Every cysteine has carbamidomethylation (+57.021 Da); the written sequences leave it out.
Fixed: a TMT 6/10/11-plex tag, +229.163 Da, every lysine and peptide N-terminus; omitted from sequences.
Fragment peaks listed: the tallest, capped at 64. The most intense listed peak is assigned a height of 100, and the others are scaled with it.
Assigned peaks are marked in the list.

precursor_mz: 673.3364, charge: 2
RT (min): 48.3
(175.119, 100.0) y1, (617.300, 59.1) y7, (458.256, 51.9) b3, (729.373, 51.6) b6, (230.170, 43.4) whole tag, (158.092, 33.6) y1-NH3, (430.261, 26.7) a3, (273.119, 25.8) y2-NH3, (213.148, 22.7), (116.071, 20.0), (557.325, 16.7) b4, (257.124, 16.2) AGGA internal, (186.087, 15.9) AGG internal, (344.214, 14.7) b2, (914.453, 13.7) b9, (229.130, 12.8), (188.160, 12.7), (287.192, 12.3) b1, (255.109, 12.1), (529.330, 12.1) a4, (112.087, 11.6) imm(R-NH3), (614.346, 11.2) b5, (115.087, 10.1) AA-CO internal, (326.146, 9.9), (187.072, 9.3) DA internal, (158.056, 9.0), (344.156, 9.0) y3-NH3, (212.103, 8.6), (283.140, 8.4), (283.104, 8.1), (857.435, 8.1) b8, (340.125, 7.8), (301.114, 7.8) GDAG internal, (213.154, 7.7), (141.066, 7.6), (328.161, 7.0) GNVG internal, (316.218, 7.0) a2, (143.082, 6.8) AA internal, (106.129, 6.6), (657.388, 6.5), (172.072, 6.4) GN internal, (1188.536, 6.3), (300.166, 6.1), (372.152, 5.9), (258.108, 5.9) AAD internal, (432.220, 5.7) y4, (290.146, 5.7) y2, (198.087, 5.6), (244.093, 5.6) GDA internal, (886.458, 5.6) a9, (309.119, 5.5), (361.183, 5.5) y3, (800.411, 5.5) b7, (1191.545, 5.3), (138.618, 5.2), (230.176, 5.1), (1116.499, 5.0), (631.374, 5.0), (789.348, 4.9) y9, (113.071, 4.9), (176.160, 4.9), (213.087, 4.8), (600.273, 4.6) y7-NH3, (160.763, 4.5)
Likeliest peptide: GGNVGDAGGAADR
Est. probability: 99%
Modified residues: only the fixed ones; Theoretical neutral mass: 1344.6585 Da; Intensity explained: 73%; Cleavages seen: 12 of 12; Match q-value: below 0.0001; Observed mass: 1344.658 Da

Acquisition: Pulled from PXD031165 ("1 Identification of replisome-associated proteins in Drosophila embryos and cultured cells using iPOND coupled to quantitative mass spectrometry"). Organism of origin: Drosophila melanogaster. Sample details: material: whole embryos; time: 3-5 h after egg laying (post-MZT); extract: iPOND streptavidin pull-down of EdU-labelled nascent chromatin; multiplexed conditions: EdU pulse and thymidine chase replicates. Protease used: trypsin. Frag. method: HCD.